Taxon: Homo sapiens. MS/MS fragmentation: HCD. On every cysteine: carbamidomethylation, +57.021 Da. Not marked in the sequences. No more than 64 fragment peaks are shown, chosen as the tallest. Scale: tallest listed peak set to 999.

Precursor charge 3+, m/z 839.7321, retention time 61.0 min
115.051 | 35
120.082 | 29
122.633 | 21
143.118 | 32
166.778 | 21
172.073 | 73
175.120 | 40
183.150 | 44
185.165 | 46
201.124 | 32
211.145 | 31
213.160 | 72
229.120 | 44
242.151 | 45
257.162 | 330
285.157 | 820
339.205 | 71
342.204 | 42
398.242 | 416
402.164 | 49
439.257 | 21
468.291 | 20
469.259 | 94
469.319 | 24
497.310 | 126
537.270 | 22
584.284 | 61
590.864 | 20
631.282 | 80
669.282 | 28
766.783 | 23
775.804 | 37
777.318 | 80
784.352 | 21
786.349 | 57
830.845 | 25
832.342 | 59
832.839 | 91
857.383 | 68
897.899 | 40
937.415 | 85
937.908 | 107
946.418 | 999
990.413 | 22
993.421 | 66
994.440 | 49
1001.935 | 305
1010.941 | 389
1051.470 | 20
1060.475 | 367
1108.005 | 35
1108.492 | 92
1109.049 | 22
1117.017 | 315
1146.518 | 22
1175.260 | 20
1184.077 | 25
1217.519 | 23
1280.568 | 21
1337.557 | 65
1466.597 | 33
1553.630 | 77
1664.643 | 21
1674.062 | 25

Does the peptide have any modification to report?
Yes, report carbamylation on the N-terminus.

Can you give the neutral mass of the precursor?
Using (m/z − 1.00728) × 3, the mass is 2516.174 Da.

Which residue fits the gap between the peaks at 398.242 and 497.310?
The residue matching the gap of 99.068 is valine (V), residue mass 99.068.

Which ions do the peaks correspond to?
115.051: b_1
120.082: Imm-F
172.073: b_2
175.120: y_1
183.150: PI-CO internal
185.165: IV-CO internal
201.124: VE-CO internal
211.145: PI internal
213.160: IV internal
229.120: VE internal
242.151: IQ internal
257.162: a_3
285.157: b_3
339.205: PIQ internal
342.204: IVE internal
398.242: b_4
402.164: QSEG internal
439.257: IVEP internal
469.259: y_3
469.319: a_5
497.310: b_5
584.284: y_4
669.282: y_12^2
777.318: y_14^2
786.349: y_6
832.342: y_15-H2O^2
832.839: y_15-NH3^2
857.383: y_7
897.899: y_16^2
937.415: y_17-H2O^2
937.908: y_17-NH3^2
946.418: y_17^2
994.440: y_8
1001.935: y_18-H2O^2
1010.941: y_18^2
1051.470: y_19-H2O^2
1060.475: y_19^2
1108.005: y_20-H2O^2
1108.492: y_9
1117.017: y_20^2
1337.557: y_12
1466.597: y_13
1553.630: y_14

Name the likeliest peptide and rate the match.
- (carb)-AGIIVEPIQSEGGDNHASDDFFR (confidence 0.99)

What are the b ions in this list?
b1, b2, b3, b4 and b5.

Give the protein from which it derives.
4-aminobutyrate aminotransferase, mitochondrial (ABAT, P80404), residues 288 to 310.

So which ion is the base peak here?
m/z 946.418 is assigned as y_17^2, that is, the last 17 residues (PIQSEGGDNHASDDFFR), charge 2+.

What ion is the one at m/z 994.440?
The ion at m/z 994.440 is y_8, corresponding to the last 8 residues (HASDDFFR), charge 1+.